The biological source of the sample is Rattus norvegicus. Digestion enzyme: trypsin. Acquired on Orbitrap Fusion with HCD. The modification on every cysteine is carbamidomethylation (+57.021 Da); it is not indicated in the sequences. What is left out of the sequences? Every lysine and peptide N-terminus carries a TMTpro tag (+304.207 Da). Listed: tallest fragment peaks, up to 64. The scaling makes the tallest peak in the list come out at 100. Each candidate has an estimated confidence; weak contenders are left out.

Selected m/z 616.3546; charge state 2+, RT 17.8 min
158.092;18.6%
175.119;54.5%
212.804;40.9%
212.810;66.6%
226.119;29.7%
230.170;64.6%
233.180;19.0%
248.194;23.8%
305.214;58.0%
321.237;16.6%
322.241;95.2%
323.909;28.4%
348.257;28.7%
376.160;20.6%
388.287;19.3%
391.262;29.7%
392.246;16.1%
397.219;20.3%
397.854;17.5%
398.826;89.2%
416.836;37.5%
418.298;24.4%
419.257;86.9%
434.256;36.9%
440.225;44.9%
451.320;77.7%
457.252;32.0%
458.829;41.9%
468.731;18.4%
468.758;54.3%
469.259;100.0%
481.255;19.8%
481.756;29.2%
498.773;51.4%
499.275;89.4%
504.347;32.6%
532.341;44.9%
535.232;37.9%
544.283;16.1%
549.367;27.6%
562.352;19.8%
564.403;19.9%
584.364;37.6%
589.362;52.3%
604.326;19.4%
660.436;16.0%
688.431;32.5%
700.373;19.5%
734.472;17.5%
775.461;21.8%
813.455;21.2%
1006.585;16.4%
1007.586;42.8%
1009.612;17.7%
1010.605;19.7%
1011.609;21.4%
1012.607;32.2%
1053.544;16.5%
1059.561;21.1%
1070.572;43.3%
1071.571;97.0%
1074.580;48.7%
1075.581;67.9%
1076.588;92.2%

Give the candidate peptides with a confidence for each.
1. NLGVSPQGR | almost certain

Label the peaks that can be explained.
175.119 is y1 | 457.252 is y4 | 544.283 is y5 | 700.373 is y7 | 813.455 is y8 | 419.257 is b1 | 532.341 is b2 | 589.362 is b3 | 688.431 is b4 | 775.461 is b5 | 158.092 is y1-NH3 | 440.225 is y4-NH3 | 391.262 is a1 | 504.347 is a2 | 660.436 is a4 | 305.214 is intact tag

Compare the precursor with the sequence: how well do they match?
The m/z should be 616.3575 in theory, so the error is -4.8 ppm.

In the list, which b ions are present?
b1, b2, b3, b4 and b5.

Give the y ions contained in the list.
y1, y4, y5, y7 and y8.